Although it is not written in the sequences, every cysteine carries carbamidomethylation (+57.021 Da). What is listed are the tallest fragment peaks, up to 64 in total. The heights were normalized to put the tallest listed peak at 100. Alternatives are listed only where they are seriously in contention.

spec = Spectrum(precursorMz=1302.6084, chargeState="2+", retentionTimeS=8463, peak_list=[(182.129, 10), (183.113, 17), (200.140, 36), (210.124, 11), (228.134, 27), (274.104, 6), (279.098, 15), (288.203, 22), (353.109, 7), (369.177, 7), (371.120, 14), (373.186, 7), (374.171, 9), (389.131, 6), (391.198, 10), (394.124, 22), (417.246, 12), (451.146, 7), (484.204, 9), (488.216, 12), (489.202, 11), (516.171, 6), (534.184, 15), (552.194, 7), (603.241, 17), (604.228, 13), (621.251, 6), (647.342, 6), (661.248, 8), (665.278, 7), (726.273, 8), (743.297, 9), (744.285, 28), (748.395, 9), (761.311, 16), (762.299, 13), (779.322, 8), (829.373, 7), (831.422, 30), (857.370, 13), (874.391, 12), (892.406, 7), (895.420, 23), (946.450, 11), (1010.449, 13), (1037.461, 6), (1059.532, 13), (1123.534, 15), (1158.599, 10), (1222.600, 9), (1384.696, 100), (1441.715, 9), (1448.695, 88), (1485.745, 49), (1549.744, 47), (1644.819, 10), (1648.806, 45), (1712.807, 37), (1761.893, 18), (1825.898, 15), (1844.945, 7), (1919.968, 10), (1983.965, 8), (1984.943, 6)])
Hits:
  QVYDDGTLYTPEVLDM[+15.9949]TTEELR | 0.99
PTMs: oxidation on M16; Monoisotopic mass: 2603.1949 Da; Matched intensity: 81%; Protein match: Large ribosomal subunit protein uL10 (rplp-0, Q93572); Species: Caenorhabditis elegans; Measured neutral mass: 2603.202 Da
Ions assigned: 1384.70: y12-CH4SO, 1448.70: y12, 1485.75: y13-CH4SO, 1549.74: y13, 1648.81: y14-CH4SO, 1712.81: y14, 200.14: a2, 831.42: y7-CH4SO, 228.13: b2, 895.42: y7, 288.20: y2, 394.12: int(YDD), 1761.89: y15-CH4SO, 603.24: b5-H2O, 761.31: b7-H2O, 1123.53: y9, 1825.90: y15, 279.10: int(YD), 1059.53: y9-CH4SO, 1010.45: y8, 604.23: b5-NH3, 762.30: b7-NH3, 488.22: b4-H2O, 417.25: y3, 874.39: b8-H2O, 489.20: b4-NH3, 946.45: y8-CH4SO, 210.12: b2-H2O, 1919.97: y17-CH4SO, 391.20: b3, 1158.60: y10-CH4SO, 374.17: b3-NH3, 1222.60: y10, 779.32: b7, 661.25: b6-NH3, 1983.97: y17, 451.15: int(YDDG), 373.19: b3-H2O, 892.41: b8, 389.13: int(DDGT), 1037.46: b9-H2O, 647.34: y5, 621.25: b5, 274.10: int(DGT)

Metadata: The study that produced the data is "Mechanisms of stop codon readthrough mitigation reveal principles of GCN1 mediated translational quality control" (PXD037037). Organisms in this study: Caenorhabditis elegans and Homo sapiens. Digestion was done with trypsin. For these measurements the instrument was Q Exactive HF and fragmentation was done by HCD.